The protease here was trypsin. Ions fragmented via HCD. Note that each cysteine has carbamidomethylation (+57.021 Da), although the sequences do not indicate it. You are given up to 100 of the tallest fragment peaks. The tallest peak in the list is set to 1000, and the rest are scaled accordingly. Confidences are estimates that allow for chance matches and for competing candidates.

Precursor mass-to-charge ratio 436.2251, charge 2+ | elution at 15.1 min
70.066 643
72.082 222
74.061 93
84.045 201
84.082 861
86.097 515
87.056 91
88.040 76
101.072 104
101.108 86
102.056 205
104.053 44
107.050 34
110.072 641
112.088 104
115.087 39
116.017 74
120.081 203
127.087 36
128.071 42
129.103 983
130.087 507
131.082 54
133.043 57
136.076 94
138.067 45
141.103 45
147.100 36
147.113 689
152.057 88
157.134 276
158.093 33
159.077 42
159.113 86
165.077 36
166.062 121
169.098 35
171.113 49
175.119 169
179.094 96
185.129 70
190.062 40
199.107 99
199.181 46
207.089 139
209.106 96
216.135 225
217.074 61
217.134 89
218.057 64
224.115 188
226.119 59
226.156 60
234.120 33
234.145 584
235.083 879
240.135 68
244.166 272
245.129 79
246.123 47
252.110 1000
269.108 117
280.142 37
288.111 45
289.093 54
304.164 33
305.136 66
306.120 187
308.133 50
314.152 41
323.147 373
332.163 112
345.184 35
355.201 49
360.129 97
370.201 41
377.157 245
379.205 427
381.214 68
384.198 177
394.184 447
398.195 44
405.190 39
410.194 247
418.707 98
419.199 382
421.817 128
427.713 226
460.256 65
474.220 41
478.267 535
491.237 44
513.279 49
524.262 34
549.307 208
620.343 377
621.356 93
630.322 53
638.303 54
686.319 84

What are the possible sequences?
1. NHAAPFSK (confidence 99%)

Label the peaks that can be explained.
b2 at 252.11; y1-H2O at 129.10; b2-NH3 at 235.08; imm K-NH3 at 84.08; y1 at 147.11; imm P at 70.07; imm H at 110.07; y2 at 234.15; y4 at 478.27; y1-NH3 at 130.09; b4 at 394.18; y7++ at 379.21; y6 at 620.34; b3 at 323.15; b4-NH3 at 377.16; p-NH3++ at 427.71; y2-H2O at 216.14; y5 at 549.31; imm F at 120.08; a2 at 224.12; b3-NH3 at 306.12; internal PFS at 332.16; a1 at 87.06; internal PF-CO at 217.13; imm K at 101.11; internal PF at 245.13; internal AAP at 240.14; y3 at 381.21; b3-H2O at 305.14; y4-H2O at 460.26; b6 at 638.30; b5++ at 246.12; internal AP-CO at 141.10; b5 at 491.24; y7-H2O++ at 370.20; internal PFS-H2O at 314.15; internal HAA at 280.14; internal AP at 169.10

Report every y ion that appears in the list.
y1, y2, y3, y4, y5, y6 and y7.